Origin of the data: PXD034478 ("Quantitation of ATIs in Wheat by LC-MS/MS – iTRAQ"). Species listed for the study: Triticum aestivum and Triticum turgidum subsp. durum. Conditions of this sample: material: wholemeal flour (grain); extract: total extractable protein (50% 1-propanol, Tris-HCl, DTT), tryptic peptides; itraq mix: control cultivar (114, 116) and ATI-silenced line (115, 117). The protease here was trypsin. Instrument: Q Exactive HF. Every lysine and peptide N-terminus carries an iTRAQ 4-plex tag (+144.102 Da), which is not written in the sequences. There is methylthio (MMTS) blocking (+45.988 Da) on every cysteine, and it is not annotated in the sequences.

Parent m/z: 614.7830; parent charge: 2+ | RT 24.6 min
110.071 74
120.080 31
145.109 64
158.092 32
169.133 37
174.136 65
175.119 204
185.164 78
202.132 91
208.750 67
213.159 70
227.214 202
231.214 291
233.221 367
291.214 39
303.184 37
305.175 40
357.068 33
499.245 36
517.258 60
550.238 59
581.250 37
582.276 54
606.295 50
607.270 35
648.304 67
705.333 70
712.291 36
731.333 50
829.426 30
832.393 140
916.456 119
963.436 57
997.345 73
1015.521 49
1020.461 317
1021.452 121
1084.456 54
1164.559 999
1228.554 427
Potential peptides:
#1 GMTM[+15.9949]MLNDR (tentative, 60%)
#2 GM[+15.9949]TMMLNDR (doubtful, 30%)
The site of the modification is ambiguous.
Precursor neutral mass: 1227.551 Da
What each peak is (first sequence):
  145.11 intact tag
  158.09 y1-NH3
  174.14 a1
  175.12 y1
  202.13 b1
  305.18 a2
  581.25 b4
  648.30 y5
  712.29 b5
  832.39 y7-CH4SO
  963.44 y8-CH4SO
  1228.55 precursor